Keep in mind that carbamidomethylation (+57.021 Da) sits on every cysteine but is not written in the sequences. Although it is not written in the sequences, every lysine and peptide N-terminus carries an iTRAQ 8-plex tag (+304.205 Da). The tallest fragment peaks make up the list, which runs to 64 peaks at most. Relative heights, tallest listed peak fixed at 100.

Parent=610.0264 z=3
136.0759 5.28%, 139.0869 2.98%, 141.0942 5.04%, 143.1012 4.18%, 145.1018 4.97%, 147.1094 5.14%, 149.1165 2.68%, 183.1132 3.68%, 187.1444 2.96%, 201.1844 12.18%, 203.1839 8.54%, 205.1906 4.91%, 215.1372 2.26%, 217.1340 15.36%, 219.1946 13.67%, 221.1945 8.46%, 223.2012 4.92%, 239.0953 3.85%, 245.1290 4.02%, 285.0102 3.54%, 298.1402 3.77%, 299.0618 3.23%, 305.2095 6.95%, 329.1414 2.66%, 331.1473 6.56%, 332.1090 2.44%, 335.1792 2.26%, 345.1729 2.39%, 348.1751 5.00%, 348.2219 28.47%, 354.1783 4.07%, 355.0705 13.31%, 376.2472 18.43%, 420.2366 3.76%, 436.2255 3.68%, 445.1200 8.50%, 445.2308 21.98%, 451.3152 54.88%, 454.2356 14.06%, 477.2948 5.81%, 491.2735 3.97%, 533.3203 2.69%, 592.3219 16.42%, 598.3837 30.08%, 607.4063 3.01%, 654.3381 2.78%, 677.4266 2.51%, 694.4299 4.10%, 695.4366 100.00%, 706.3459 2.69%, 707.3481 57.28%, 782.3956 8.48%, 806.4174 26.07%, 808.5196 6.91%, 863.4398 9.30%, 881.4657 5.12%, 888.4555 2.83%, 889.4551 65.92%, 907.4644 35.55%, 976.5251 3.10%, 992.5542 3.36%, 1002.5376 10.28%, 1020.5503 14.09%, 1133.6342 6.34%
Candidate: ATDDVTLLPFK (confidence 0.99)
Elemental formula: C70[13C]14H138N18[15N]2O24 | Calculated monoisotopic mass: 1827.0603 Da | Share of listed intensity explained: 69% | Cleavages seen: 10 of 10 | Observed mass: 1827.057 Da
Fragment annotation: 451.3152: y1 +K | 598.3837: y2 +F | 695.4366: y3 +P | 348.2219: y3^2+ | 808.5196: y4 +L | 376.2472: b1 +A | 477.2948: b2 +T | 592.3219: b3 +D | 707.3481: b4 +D | 806.4174: b5 +V | 907.4644: b6 +T | 1020.5503: b7 +L | 1133.6342: b8 +L | 677.4266: y3-H2O | 889.4551: b6-H2O | 1002.5376: b7-H2O | 992.5542: a7 | 187.1444: int(TL-CO) | 215.1372: int(TL) | 217.1340: int(PF-CO) | 245.1290: int(PF) | 332.1090: int(TDD) | 305.2095: tag ion

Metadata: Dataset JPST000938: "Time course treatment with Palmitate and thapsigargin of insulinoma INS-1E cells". Taxonomy: Rattus rattus. Sample conditions: material: INS-1E insulinoma cells; strain: INS-1E. Proteolytic enzyme: trypsin. Measured on LTQ Orbitrap Velos (HCD).